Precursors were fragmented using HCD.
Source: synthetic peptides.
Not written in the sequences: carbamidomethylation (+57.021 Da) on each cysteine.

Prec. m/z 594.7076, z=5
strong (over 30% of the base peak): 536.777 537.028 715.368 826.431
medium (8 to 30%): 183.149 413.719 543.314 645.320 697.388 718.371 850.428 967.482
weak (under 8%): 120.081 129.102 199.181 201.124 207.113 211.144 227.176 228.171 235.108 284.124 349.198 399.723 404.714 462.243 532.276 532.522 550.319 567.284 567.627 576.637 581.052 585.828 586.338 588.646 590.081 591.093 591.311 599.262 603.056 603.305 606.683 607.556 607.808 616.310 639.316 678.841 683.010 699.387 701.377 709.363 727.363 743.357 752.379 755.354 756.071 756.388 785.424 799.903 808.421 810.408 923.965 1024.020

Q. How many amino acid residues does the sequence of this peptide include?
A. The peptide has 25 residues.

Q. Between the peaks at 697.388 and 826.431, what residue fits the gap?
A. With a residue mass of 129.043, glutamate (E) matches the gap of 129.043.

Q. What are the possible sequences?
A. VKLSDPGEPLSFTLEFHFKPNEYFK, probability 0.99

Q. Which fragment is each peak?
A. 536.777 = y8++, 678.841 = y10++, 743.357 = y11++, 799.903 = y12++, 850.428 = y13++, 567.284 = y13+++, 923.965 = y14++, 616.310 = y14+++, 967.482 = y15++, 645.320 = y15+++, 1024.020 = y16++, 683.010 = y16+++, 715.368 = y17+++, 228.171 = b2, 543.314 = b5, 697.388 = b7, 349.198 = b7++, 826.431 = b8, 413.719 = b8++, 462.243 = b9++, 129.102 = y1-H2O, 211.144 = b2-NH3, 808.421 = b8-H2O, 404.714 = b8-H2O++, 201.124 = int(LS), 207.113 = int(SF-CO), 235.108 = int(SF), 284.124 = int(PGE), 120.081 = immonium F